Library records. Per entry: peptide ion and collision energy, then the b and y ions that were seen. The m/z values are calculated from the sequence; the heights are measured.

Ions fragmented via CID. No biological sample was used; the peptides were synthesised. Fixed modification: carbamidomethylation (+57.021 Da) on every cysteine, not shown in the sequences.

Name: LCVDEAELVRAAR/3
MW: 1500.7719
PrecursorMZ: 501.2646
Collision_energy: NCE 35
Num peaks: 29
159.100 1 y3^2
175.119 2 y1
237.151 1 y4^2
246.156 9 y2
274.122 57 b2
286.685 1 y5^2
317.193 1 y3
343.227 6 y6^2
373.190 12 b3
407.748 3 y7^2
443.267 19 y8^2
473.294 5 y4
488.217 4 b4
507.788 13 y9^2
565.302 97 y10^2
572.363 1 y5
593.300 1 b10^2
617.260 3 b5
628.819 1 b11^2
664.337 1 b12^2
685.447 1 y6
688.297 1 b6
694.851 100 y12^2
814.489 1 y7
817.340 2 b7
885.526 1 y8
930.424 1 b8
1014.569 1 y9
1029.492 1 b9

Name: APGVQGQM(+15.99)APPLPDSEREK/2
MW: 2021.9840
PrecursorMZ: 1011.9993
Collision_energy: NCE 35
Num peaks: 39
325.187 1 b4
432.257 5 y3
453.246 4 b5
510.267 2 b6
561.299 2 y4
584.304 2 y10^2
638.326 4 b7
648.331 36 y5
693.340 1 y12^2
757.369 3 y13^2
763.358 2 y6
785.361 10 b8
849.909 4 y15^2
856.398 26 b9
860.411 69 y7
874.425 3 b17^2
899.444 11 y16^2
927.954 66 y17^2
938.947 15 b18^2
953.451 4 b10
973.495 3 y8
976.481 16 y18^2
1050.504 1 b11
1070.548 11 y9
1163.588 36 b12
1167.600 100 y10
1238.638 17 y11
1260.641 1 b13
1375.667 16 b14
1385.673 5 y12
1462.699 1 b15
1513.732 1 y13
1570.753 11 y14
1591.742 5 b16
1698.812 2 y15
1747.843 3 b17
1797.880 1 y16
1854.901 2 y17
1876.886 1 b18

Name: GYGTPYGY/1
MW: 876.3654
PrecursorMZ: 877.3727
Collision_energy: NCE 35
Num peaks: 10
278.114 1 b3
379.161 1 b4
402.166 3 y3
476.214 2 b5
499.219 100 y4
600.266 5 y5
639.277 16 b6
657.288 6 y6
696.299 4 b7
820.351 1 y7

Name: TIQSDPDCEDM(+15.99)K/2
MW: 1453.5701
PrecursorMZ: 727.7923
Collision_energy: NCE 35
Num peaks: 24
215.139 2 b2
294.148 6 y2
343.198 9 b3
409.175 4 y3
430.230 3 b4
455.668 9 y7^2
513.181 2 y8^2
538.218 4 y4
545.257 31 b5
556.697 1 y9^2
620.726 100 y10^2
642.309 1 b6
677.268 2 y11^2
698.248 7 y5
757.336 2 b7
813.275 3 y6
910.328 85 y7
917.367 3 b8
1025.355 15 y8
1046.410 3 b9
1112.387 34 y9
1161.436 6 b10
1240.446 10 y10
1308.472 2 b11

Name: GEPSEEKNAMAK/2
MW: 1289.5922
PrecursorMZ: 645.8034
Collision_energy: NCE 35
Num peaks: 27
187.071 1 b2
218.150 1 y2
284.124 1 b3
349.190 1 y3
371.156 1 b4
379.172 1 b7^2
396.208 1 y7^2
420.228 1 y4
436.193 1 b8^2
460.729 1 y8^2
500.199 2 b5
504.245 1 y9^2
534.270 4 y5
552.771 100 y10^2
572.751 2 b11^2
617.293 3 y11^2
629.241 3 b6
662.365 3 y6
757.336 1 b7
791.408 5 y7
871.379 1 b8
920.451 3 y8
942.416 1 b9
1007.483 3 y9
1073.457 3 b10
1104.535 6 y10
1144.494 3 b11

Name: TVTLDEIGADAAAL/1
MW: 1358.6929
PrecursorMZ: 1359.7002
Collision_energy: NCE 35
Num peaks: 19
415.255 1 b4
460.240 1 y5
530.282 1 b5
531.277 1 y6
588.299 3 y7
659.325 2 b6
701.383 5 y8
772.409 8 b7
829.430 4 b8
830.425 4 y9
900.467 9 b9
945.452 2 y10
1015.494 21 b10
1058.536 6 y11
1086.531 34 b11
1157.568 76 b12
1159.584 7 y12
1228.606 100 b13
1258.652 1 y13

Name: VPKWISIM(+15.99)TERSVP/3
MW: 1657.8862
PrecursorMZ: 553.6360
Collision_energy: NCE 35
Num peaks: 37
163.115 1 b3^2
197.128 1 b2
215.139 1 y2
256.155 1 b4^2
294.161 1 y5^2
302.171 1 y3
325.223 1 b3
344.685 1 y6^2
356.213 1 b6^2
412.755 1 b7^2
418.203 1 y7^2
458.272 1 y4
474.745 1 y8^2
486.273 3 b8^2
511.303 2 b4
518.261 2 y9^2
587.315 1 y5
601.318 1 b10^2
624.387 2 b5
667.842 1 y11^2
679.368 1 b11^2
688.362 4 y6
711.419 2 b6
722.884 21 b12^2
731.890 3 y12^2
772.419 100 b13^2
780.416 5 y13^2
824.503 3 b7
835.398 3 y7
948.482 1 y8
971.538 1 b8
1035.514 1 y9
1072.586 1 b9
1148.598 1 y10
1201.629 1 b10
1334.677 1 y11
1444.762 1 b12

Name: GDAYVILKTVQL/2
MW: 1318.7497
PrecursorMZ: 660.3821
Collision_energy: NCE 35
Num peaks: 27
244.093 2 b3
260.160 17 y2
351.231 1 y6^2
359.229 4 y3
407.156 8 b4
430.747 1 b8^2
457.308 4 y8^2
460.277 7 y4
481.271 1 b9^2
506.225 25 b5
530.805 10 b10^2
538.839 13 y9^2
574.358 2 y10^2
588.372 47 y5
594.835 100 b11^2
619.309 29 b6
631.871 12 y11^2
701.456 37 y6
732.393 40 b7
814.540 51 y7
860.488 11 b8
913.608 22 y8
961.535 13 b9
1060.604 57 b10
1076.671 4 y9
1147.708 1 y10
1188.662 4 b11

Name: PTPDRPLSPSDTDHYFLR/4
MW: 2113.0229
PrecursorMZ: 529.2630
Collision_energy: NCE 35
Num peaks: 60
175.119 1 y1
199.108 3 b2
218.139 1 y3^2
284.145 1 y6^3
284.148 1 b5^2
288.203 1 y2
296.160 1 b3
299.671 1 y4^2
368.200 2 y5^2
385.181 1 y9^3
389.216 1 b7^2
417.532 1 y10^3
425.714 1 y6^2
432.732 1 b8^2
435.271 1 y3
446.542 1 y11^3
476.238 2 y7^2
481.259 1 b9^2
484.237 1 y12^3
506.239 1 b14^3
516.588 1 y13^3
524.775 1 b10^2
533.751 1 y8^2
560.594 1 b15^3
567.289 1 b5
568.622 2 y14^3
577.267 1 y9^2
582.288 1 b11^2
598.335 1 y4
606.964 1 y15^3
609.616 1 b16^3
625.794 1 y10^2
632.812 1 b12^2
639.315 100 y16^3
647.311 1 b17^3
664.341 1 b6
669.310 1 y11^2
672.997 2 y17^3
690.326 1 b13^2
725.852 1 y12^2
735.394 1 y5
758.855 1 b14^2
774.378 1 y13^2
777.425 1 b7
840.387 1 b15^2
850.421 1 y6
852.429 1 y14^2
864.457 1 b8
909.942 1 y15^2
951.468 1 y7
958.469 1 y16^2
961.510 1 b9
970.463 1 b17^2
1008.992 1 y17^2
1048.542 1 b10
1066.495 1 y8
1153.527 1 y9
1163.569 1 b11
1250.580 1 y10
1337.612 1 y11

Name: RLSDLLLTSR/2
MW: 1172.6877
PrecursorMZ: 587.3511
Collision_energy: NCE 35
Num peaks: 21
175.119 3 y1
262.151 2 y2
270.192 1 b2
293.171 1 b5^2
295.187 1 y5^2
357.224 2 b3
363.199 2 y3
406.255 1 b7^2
409.243 1 y7^2
472.251 91 b4
476.283 3 y4
509.301 3 y9^2
589.367 1 y5
698.420 13 b6
702.451 100 y6
811.504 16 b7
817.478 3 y7
904.510 9 y8
912.551 7 b8
999.583 9 b9
1017.594 16 y9

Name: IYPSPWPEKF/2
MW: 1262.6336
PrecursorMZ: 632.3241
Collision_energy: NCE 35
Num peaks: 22
277.155 10 b2
294.181 1 y2
353.682 1 y5^2
374.207 1 b3
402.208 2 y6^2
423.224 1 y3
445.724 1 y7^2
461.239 1 b4
494.250 100 y8^2
520.277 6 y4
549.785 1 b9^2
558.292 1 b5
575.782 3 y9^2
706.356 1 y5
744.372 5 b6
803.409 5 y6
841.424 1 b7
890.441 1 y7
970.467 2 b8
987.493 38 y8
1098.562 1 b9
1150.557 1 y9

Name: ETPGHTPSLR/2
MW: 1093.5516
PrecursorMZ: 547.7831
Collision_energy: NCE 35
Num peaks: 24
175.119 3 y1
231.098 1 b2
287.171 1 y5^2
288.203 1 y2
312.143 1 b6^2
328.150 1 b3
355.701 6 y6^2
375.235 3 y3
384.212 2 y7^2
385.172 2 b4
404.185 1 b8^2
432.738 100 y8^2
472.288 13 y4
483.262 11 y9^2
522.231 3 b5
573.336 12 y5
623.278 2 b6
710.394 2 y6
720.331 1 b7
767.416 2 y7
807.363 1 b8
864.469 6 y8
920.447 2 b9
965.516 1 y9

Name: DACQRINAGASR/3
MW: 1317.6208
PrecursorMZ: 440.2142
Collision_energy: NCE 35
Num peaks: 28
167.098 1 y3^2
175.119 1 y1
187.071 10 b2
195.608 1 y4^2
231.127 2 y5^2
262.151 4 y2
288.148 5 y6^2
316.134 11 b5^2
333.188 5 y3
344.690 4 y7^2
347.102 16 b3
372.677 23 b6^2
390.210 35 y4
422.741 29 y8^2
429.698 26 b7^2
461.247 27 y5
465.217 28 b8^2
475.161 3 b4
486.770 83 y9^2
493.727 3 b9^2
566.786 100 y10^2
572.762 1 b11^2
575.290 34 y6
631.262 7 b5
688.374 3 y7
744.346 5 b6
858.389 1 b7
929.426 1 b8